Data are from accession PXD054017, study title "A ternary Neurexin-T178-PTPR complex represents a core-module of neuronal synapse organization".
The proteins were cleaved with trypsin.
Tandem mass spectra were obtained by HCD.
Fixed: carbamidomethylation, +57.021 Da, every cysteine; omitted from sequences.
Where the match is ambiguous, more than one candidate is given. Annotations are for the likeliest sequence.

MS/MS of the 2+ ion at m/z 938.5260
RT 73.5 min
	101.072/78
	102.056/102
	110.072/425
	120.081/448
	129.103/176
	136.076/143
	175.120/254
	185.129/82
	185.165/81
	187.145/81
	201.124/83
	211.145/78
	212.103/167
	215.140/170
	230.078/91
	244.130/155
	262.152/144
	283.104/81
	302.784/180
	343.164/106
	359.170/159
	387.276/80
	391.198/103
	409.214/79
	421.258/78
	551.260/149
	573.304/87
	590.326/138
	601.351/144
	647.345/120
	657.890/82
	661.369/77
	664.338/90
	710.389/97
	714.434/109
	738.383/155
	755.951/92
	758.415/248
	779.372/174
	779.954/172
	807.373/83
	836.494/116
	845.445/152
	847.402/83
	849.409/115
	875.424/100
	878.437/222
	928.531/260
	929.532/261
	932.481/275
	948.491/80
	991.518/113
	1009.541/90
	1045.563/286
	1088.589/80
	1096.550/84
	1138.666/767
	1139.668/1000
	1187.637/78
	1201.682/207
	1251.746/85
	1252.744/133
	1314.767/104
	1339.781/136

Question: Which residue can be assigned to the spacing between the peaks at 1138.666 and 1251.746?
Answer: Measured gap 113.080 versus residue mass 113.084: a match to leucine or isoleucine (L/I).

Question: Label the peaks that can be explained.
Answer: 175.120: y_1 | 421.258: y_3 | 647.345: y_5 | 928.531: y_8 | 1138.666: y_10 | 1251.746: y_11 | 244.130: b_2 | 391.198: b_3 | 738.383: b_6 | 1045.563: b_9 | 710.389: a_6 | 929.532: parent-H2O 2+ | 102.056: immonium E | 120.081: immonium F | 1139.668: y_10 isotope

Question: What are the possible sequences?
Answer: KDFFSLPLPLAPEFVR - high

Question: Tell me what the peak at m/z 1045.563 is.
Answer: m/z 1045.563, ion b_9, the first 9 residues (KDFFSLPLP), charge 1+.

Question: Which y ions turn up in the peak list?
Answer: y1, y3, y5, y8, y10 and y11.

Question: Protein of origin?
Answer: BMP/retinoic acid-inducible neural-specific protein 2 (Brinp2, Q8K1M8, Rattus norvegicus), residues 105 to 120.

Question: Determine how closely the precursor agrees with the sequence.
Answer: The m/z calculates to 938.5220, so the error is +4.3 ppm.